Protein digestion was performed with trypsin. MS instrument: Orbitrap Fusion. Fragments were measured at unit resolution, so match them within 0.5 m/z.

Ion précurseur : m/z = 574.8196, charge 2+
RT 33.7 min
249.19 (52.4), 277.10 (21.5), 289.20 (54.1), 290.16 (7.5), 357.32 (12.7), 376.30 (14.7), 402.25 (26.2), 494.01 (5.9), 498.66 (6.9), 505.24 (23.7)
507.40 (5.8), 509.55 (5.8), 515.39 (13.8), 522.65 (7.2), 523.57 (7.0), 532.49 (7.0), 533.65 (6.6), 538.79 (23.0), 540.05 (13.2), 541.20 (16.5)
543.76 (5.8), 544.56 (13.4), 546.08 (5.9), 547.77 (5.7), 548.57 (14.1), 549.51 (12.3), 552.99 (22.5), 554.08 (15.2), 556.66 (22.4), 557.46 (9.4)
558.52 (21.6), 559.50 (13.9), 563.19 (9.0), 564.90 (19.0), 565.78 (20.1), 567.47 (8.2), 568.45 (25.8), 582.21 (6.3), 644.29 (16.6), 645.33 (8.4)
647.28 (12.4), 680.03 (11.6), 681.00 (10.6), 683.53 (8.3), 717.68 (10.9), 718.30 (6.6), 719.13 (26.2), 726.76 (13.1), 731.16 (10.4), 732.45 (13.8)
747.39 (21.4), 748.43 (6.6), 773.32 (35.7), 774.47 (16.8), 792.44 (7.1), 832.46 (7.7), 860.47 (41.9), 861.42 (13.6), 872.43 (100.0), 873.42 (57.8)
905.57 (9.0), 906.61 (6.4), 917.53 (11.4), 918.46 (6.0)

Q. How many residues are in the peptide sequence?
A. Residues: 10.

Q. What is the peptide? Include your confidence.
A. YIVEELLGGR
Match probability: 99%

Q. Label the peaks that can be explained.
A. 289.20 [y3]; 402.25 [y4]; 515.39 [y5]; 644.29 [y6]; 773.32 [y7]; 872.43 [y8]; 277.10 [b2]; 376.30 [b3]; 505.24 [b4]; 747.39 [b6]; 860.47 [b7]; 917.53 [b8]; 249.19 [a2]; 832.46 [a7]; 565.78 [precursor-H2O++]; 645.33 [y6 isotope]; 748.43 [b6 isotope]; 774.47 [y7 isotope]; 861.42 [b7 isotope]; 873.42 [y8 isotope]; 918.46 [b8 isotope]

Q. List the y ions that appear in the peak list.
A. y3, y4, y5, y6, y7 and y8.

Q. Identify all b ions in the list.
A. b2, b3, b4, b6, b7 and b8.